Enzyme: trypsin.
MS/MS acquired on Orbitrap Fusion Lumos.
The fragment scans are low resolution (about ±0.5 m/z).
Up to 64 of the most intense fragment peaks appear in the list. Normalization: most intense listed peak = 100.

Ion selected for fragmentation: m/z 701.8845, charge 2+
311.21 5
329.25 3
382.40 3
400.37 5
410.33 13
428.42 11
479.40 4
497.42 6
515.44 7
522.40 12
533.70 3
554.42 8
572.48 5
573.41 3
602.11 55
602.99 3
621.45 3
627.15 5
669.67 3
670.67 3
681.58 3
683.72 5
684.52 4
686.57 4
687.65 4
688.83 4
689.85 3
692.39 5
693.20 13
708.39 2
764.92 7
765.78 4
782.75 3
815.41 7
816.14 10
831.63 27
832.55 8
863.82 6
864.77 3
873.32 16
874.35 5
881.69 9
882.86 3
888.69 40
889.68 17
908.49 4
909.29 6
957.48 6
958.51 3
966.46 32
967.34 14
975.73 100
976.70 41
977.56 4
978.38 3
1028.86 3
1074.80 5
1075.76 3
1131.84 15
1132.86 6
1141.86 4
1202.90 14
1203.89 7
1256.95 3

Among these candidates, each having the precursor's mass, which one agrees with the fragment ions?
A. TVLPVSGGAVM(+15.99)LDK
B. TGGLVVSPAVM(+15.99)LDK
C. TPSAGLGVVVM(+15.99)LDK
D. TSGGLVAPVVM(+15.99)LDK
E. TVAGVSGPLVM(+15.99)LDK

E fits best.

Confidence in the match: 99%
Peak assignments:
ion	m/z
y9	975.73
y12++	602.11
y9 isotope	976.70
y8	888.69
y7	831.63
y8 isotope	889.68
y11	1131.84
y12	1202.90
b5-H2O	410.33
precursor-H2O++	693.20
y4	522.40
b5	428.42
b10	881.69
y7 isotope	832.55
b7-H2O	554.42
b6	515.44
y12 isotope	1203.89
y11 isotope	1132.86
b6-H2O	497.42
y10	1074.80
a5	400.37
b7	572.48
b12	1141.86
b13	1256.95
y5	621.45
b4	329.25
b10 isotope	882.86
b9	782.75
y10 isotope	1075.76